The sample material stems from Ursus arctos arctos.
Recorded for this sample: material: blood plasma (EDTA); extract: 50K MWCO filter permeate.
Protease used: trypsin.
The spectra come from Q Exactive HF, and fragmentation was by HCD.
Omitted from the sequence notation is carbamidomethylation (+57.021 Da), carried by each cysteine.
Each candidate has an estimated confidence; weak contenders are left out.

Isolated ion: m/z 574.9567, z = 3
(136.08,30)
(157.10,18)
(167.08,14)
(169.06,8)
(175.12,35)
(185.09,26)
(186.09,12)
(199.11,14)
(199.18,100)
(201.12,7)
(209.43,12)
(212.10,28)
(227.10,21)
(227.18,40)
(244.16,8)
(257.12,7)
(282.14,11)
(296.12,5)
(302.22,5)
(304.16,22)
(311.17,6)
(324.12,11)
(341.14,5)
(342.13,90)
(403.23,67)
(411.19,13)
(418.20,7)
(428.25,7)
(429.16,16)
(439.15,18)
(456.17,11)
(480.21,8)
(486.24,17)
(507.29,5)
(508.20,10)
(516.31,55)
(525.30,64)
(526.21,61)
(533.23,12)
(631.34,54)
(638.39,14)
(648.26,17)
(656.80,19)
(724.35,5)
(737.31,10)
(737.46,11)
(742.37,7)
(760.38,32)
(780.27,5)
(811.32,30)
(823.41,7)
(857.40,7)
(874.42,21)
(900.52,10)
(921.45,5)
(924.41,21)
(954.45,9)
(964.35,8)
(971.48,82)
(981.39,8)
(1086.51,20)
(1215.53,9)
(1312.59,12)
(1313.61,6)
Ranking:
1. IIPSPEDPNEDIVER (99%)
Molecular formula: C74H119N19O28; Monoisotopic mass: 1721.8472 Da; Precursor error: +0.6 ppm; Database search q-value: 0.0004
Identified fragments: 199.18 -> a2, 342.13 -> internal-PED, 971.48 -> y8, 403.23 -> y3, 526.21 -> internal-PSPED, 516.31 -> y4, 631.34 -> y5, 227.18 -> b2, 175.12 -> y1, 760.38 -> y6, 212.10 -> internal-PN, 185.09 -> internal-PS, 304.16 -> y2, 874.42 -> y7, 227.10 -> internal-PE, 1086.51 -> y9, 656.80 -> y11++, 157.10 -> internal-PS-CO, 486.24 -> y8++, 429.16 -> internal-SPED, 199.11 -> internal-PE-CO, 167.08 -> internal-PS-H2O, 411.19 -> internal-PSPE, 1312.59 -> y11, 324.12 -> internal-PED-H2O, 456.17 -> internal-EDPN, 282.14 -> internal-PSP, 954.45 -> y8-NH3, 742.37 -> y6-H2O, 857.40 -> y7-NH3, 341.14 -> internal-PNE